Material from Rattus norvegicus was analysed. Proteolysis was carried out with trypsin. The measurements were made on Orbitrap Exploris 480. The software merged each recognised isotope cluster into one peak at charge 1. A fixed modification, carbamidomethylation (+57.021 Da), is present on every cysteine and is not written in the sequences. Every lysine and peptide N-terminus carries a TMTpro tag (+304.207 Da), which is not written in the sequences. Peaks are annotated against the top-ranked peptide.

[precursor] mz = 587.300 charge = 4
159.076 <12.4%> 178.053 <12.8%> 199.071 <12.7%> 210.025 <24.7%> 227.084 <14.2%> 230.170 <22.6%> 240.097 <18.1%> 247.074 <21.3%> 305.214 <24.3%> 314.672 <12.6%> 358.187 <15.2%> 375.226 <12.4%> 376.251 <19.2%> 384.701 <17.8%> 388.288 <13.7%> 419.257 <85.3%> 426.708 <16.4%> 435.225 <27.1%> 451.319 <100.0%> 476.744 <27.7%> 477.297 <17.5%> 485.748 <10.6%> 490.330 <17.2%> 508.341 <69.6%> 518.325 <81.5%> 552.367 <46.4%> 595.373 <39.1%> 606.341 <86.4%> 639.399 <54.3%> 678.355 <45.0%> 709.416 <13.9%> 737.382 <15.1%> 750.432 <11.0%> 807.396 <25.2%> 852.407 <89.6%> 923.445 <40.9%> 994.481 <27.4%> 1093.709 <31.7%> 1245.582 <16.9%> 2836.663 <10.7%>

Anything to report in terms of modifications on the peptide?
Negative.

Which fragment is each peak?
451.32 → y_1
419.26 → b_1
518.33 → b_2
508.34 → y_2
678.36 → b_3
595.37 → y_3
807.40 → b_4
305.21 → intact tag
490.33 → a_2
709.42 → y_4

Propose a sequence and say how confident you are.
NVCEQGTSTVEQNSGK (prob. 99%)

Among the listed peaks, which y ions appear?
y1, y2, y3 and y4.